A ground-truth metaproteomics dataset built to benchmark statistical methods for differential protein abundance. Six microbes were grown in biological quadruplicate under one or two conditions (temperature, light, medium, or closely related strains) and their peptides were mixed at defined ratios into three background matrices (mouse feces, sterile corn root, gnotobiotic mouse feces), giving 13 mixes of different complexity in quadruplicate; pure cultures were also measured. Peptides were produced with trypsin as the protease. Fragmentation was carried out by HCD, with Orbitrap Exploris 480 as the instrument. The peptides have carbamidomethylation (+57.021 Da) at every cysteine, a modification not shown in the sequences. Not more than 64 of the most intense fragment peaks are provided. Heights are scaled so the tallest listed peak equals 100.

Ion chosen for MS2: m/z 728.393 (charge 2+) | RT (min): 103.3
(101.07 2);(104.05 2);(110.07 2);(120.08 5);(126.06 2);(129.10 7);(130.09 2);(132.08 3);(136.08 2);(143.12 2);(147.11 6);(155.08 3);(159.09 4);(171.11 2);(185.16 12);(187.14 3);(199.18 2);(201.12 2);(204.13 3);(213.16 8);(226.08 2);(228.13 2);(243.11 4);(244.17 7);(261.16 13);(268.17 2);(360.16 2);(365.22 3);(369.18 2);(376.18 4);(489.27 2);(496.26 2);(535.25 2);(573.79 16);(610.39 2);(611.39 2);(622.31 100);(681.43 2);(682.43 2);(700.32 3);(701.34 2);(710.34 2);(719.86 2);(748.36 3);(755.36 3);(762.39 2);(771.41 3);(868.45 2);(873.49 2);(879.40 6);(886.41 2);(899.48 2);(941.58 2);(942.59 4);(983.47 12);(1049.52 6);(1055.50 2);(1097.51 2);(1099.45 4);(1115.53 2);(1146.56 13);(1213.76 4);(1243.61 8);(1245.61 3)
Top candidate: LVPPGIMMQIDGGK (prob. 90%)
PTMs: none
Chemical formula: C64H110N16O18S2
Cleavages seen: 10 of 13
Organism: Rhizobium johnstonii
Measured neutral mass: 1454.771 Da
Peak identities: 101.07 -> immonium Q, 104.05 -> immonium M, 129.10 -> y1-H2O+, 130.09 -> y1-NH3+, 143.12 -> GI-CO internal, 147.11 -> y1+, 155.08 -> PG internal, 171.11 -> GI internal, 185.16 -> a2+, 204.13 -> y2+, 213.16 -> b2+, 261.16 -> y3+, 268.17 -> PGI internal, 365.22 -> PPGI internal, 376.18 -> y4+, 489.27 -> y5+, 496.26 -> PPGIM internal, 573.79 -> y11++, 622.31 -> y12++, 748.36 -> y7+, 879.40 -> y8+, 1049.52 -> y10+, 1146.56 -> y11+, 1243.61 -> y12+